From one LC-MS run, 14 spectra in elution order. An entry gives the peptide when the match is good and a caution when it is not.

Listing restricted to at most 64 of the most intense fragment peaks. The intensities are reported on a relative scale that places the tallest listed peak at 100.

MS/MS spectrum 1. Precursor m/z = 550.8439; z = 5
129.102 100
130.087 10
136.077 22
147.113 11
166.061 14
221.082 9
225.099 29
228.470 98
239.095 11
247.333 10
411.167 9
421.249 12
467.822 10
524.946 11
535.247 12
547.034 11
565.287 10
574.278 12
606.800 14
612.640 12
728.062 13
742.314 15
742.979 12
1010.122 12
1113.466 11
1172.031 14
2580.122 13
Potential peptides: no confident match

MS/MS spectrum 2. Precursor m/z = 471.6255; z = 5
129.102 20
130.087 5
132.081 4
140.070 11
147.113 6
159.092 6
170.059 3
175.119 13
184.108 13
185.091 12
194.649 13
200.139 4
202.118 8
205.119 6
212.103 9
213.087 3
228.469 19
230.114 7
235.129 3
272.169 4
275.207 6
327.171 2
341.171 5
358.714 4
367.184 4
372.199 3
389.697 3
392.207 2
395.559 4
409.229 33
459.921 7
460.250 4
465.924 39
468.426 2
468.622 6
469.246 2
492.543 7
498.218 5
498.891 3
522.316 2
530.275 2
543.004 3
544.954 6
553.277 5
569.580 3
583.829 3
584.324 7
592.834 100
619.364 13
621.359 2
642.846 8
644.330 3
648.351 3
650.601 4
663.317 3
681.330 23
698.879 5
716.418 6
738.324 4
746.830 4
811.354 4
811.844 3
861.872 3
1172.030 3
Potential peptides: not identified

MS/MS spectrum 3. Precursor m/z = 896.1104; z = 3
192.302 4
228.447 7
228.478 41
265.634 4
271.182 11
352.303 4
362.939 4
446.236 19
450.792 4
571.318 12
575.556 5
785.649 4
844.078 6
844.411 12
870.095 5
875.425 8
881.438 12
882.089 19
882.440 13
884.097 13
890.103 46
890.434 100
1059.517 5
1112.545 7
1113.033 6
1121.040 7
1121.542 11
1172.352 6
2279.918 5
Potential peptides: none found

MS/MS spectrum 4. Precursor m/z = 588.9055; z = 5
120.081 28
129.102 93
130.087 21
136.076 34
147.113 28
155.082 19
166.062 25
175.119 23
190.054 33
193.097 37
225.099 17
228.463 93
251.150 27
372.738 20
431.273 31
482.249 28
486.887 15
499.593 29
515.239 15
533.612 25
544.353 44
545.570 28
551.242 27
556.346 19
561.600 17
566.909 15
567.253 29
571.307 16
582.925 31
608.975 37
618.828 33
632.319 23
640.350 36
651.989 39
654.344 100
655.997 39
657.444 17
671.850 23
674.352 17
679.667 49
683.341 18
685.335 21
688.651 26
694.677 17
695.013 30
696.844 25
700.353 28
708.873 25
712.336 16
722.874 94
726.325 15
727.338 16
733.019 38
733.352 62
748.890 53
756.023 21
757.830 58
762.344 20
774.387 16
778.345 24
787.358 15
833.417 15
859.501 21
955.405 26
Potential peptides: no peptide assigned

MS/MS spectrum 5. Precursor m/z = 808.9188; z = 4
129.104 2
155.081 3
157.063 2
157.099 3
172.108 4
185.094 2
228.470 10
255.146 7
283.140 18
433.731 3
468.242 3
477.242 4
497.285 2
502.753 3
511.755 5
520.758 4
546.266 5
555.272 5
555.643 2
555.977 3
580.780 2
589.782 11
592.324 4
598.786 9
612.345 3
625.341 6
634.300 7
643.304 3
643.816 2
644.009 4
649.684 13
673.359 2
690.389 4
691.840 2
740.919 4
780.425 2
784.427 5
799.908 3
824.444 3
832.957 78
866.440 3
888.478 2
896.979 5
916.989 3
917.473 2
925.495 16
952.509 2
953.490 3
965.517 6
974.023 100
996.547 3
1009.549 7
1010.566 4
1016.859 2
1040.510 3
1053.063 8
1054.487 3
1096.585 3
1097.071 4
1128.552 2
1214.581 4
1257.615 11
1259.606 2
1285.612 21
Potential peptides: no peptide assigned

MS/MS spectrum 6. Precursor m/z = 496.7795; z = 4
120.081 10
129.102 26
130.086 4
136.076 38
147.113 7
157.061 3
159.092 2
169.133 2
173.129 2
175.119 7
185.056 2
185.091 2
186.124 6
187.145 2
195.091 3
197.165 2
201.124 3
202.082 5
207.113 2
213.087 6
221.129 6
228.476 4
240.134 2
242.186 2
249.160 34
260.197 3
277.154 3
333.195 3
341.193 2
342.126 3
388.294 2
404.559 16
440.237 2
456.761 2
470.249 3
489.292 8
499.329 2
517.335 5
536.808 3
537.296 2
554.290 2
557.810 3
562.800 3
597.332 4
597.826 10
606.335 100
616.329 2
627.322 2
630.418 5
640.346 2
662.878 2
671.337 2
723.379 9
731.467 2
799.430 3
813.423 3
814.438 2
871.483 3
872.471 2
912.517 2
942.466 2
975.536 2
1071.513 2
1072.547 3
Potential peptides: {"VNELKLDDNEALIEKLK": 0.90}
PTMs: none
Intensity explained: 15%
Backbone bonds with an ion: 5 of 16
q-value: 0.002
Peak annotations: y1 147.113, y2 260.197, y3 388.294, y4 517.335, y5 630.418, y1-H2O 129.102, y1-NH3 130.086, y2-H2O 242.186, y4-H2O 499.329, a2 186.124

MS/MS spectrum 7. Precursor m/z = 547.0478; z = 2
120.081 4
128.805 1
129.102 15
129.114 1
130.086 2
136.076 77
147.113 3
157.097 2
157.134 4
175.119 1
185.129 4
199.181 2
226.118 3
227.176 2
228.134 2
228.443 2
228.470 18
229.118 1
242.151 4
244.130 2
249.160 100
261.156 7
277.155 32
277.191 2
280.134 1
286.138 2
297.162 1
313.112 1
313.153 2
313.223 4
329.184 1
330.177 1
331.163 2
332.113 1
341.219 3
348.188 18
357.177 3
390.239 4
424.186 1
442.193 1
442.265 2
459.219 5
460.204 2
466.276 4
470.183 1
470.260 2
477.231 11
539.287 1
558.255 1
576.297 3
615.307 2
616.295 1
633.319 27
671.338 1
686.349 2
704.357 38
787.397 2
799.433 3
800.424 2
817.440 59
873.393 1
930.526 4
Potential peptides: not identified

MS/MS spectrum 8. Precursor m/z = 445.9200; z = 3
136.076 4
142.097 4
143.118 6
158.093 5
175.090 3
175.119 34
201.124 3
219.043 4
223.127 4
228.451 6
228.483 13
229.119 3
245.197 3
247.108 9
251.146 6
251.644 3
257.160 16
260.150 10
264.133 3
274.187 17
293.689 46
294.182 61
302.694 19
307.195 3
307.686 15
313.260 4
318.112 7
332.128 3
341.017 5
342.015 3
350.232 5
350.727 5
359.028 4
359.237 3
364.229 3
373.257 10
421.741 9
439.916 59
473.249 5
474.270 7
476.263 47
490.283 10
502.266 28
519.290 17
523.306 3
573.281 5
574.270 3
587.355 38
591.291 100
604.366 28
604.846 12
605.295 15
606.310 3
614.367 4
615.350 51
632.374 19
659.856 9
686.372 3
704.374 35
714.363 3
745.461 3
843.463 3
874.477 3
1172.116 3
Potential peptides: {"LIGGKYMGELVR": 0.40, "another sequence or form": 0.60}
Peak annotations: y1 175.119, y2 274.187, y6 704.374, b6 632.374, y1-NH3 158.093, y2-NH3 257.160, y6-H2O 686.372, b6-H2O 614.367, b6-NH3 615.350, b6-H2O 2+ 307.686, precursor-H2O 3+ 439.916, int(MGE) 318.112, immonium Y 136.076

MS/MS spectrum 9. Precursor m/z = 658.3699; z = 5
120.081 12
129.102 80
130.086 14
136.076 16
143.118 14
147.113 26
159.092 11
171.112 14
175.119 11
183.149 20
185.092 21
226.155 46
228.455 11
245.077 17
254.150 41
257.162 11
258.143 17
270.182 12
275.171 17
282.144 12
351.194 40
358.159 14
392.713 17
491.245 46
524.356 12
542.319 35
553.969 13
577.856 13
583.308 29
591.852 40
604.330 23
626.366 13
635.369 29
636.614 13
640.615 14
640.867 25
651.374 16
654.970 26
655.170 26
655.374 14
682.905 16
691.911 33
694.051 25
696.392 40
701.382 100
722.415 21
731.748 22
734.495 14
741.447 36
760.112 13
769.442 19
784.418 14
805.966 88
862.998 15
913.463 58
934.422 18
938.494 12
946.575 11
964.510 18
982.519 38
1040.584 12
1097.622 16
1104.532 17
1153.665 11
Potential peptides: not identified

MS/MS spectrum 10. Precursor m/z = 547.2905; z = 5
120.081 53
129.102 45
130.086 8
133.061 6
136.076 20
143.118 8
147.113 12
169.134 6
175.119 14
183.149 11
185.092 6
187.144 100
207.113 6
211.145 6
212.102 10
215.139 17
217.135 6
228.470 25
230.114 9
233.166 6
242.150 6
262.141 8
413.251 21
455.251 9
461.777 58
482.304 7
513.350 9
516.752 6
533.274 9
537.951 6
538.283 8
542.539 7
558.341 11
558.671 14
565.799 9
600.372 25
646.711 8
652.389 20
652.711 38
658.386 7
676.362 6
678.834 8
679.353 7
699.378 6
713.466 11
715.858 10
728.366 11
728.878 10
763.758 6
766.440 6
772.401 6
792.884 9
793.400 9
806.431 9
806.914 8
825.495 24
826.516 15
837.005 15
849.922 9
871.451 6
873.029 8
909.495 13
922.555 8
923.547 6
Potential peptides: no peptide assigned

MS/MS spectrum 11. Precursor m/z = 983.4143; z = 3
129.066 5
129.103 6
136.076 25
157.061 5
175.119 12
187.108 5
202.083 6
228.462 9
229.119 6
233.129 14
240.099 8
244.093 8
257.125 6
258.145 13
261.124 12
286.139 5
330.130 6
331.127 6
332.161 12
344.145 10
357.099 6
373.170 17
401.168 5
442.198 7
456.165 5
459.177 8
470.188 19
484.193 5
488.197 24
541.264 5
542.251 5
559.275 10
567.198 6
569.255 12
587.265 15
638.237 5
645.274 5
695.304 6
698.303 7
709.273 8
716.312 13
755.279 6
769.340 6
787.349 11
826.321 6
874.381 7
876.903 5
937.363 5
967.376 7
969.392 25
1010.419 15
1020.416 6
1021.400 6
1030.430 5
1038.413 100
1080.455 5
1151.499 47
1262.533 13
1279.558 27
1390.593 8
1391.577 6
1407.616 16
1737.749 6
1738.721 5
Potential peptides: no confident match

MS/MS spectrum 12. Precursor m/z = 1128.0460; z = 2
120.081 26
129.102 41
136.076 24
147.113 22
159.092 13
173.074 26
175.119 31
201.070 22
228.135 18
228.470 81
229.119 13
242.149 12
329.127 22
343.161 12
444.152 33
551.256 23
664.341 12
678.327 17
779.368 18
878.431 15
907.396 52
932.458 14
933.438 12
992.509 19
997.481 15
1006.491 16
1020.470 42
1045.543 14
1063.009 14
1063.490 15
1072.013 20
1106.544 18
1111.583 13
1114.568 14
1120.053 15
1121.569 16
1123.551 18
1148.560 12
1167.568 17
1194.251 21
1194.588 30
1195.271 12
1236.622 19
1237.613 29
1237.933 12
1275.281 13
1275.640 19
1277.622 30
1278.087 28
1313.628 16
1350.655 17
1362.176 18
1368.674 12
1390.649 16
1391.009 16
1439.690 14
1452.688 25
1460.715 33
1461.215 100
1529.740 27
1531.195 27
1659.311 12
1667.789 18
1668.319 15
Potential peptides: not identified

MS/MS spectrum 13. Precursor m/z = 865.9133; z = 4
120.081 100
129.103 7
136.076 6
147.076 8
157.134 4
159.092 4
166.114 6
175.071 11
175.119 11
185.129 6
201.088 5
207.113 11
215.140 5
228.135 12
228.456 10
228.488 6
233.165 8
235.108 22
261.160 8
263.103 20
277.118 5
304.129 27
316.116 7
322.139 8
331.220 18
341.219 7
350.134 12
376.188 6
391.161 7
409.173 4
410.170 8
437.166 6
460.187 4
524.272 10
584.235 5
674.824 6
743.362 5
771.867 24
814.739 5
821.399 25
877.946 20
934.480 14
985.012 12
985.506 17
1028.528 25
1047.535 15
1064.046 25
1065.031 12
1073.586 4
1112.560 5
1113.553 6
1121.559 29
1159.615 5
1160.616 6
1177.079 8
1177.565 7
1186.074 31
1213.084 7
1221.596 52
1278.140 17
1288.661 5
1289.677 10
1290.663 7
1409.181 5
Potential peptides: no peptide assigned

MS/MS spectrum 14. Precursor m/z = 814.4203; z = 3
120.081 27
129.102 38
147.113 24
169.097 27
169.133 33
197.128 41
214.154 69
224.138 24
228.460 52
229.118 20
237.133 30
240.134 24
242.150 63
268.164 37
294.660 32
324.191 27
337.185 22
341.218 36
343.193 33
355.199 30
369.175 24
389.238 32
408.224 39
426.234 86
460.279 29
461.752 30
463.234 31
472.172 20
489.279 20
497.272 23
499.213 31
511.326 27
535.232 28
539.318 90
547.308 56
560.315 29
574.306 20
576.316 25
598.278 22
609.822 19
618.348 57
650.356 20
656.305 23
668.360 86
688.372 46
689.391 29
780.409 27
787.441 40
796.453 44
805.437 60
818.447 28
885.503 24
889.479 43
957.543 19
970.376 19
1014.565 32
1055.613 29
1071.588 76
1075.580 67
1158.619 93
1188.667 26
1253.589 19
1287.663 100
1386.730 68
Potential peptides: not identified

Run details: The material is from Homo sapiens. The protease here was trypsin. The mass spectrometer used was Orbitrap Exploris 480, with HCD as the fragmentation method.